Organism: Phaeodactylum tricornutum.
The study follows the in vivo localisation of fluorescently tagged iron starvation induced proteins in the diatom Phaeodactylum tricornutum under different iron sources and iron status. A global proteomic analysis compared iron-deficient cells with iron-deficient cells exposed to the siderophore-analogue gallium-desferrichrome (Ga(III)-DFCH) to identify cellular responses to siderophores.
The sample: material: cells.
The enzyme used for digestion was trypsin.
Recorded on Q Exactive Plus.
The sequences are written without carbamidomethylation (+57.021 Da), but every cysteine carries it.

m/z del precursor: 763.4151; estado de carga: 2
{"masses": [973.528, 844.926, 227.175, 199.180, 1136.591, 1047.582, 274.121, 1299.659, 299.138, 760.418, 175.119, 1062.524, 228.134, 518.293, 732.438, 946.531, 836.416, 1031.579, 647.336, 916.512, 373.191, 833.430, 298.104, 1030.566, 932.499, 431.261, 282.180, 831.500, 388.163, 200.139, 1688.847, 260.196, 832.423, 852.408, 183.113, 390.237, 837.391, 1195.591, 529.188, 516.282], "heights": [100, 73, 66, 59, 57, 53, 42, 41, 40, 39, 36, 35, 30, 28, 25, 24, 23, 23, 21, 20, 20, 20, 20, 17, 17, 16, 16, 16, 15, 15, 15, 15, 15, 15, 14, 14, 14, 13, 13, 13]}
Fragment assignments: y4 at 431.261; y5 +S at 518.293; y6 +E at 647.336; y7 +L at 760.418; y9 +GV at 916.512; y10 +G at 973.528; y11 +Y at 1136.591; y12 +Y at 1299.659; b2 +LL at 227.175; b3 +Y at 390.237; a2 at 199.180; int(QV-CO) at 200.139; int(QV) at 228.134
Likeliest peptide: LLYYGGVLESGQVK [99%]
Formula: C71H112N16O21; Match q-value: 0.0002; Protein match: Mechanosensitive ion channel MscS domain-containing protein (PHATRDRAFT_44310, B7FTN4); Protein positions: 905-918; Organism: Phaeodactylum tricornutum; Measured neutral mass: 1524.816 Da